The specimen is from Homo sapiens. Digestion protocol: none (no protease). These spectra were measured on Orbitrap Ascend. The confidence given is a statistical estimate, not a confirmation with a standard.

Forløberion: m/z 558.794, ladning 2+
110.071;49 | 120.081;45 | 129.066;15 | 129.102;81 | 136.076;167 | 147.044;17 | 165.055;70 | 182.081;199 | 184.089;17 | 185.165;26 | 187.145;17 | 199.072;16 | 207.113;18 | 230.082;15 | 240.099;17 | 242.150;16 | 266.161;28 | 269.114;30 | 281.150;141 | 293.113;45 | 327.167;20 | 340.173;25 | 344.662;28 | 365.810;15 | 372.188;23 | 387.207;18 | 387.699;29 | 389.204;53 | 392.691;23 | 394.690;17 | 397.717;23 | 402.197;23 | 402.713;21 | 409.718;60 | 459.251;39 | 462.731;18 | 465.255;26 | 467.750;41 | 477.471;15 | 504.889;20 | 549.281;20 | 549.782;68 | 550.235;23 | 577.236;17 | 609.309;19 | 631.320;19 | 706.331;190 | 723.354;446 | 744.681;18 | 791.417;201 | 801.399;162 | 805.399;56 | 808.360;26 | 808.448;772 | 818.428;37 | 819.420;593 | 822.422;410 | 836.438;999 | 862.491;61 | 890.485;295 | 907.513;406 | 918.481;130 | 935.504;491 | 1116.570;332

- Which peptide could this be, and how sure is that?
  #1 HKQASGNIVY [0.99]

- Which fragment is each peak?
  110.071: immonium H; 136.076: immonium Y; 182.081: y1; 266.161: b2; 281.150: y2; 372.188: SGNI internal; 409.718: b8-H2O²⁺; 459.251: b9-H2O²⁺; 465.255: b4; 609.309: b6; 706.331: b7-NH3; 723.354: b7; 808.448: a8; 818.428: b8-H2O; 836.438: b8; 907.513: a9; 918.481: b9-NH3; 935.504: b9

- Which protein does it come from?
  Gamma-interferon-inducible protein 16 (IFI16, Q16666), residues 308 to 317.

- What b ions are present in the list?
  b2, b4, b6, b7, b8 and b9.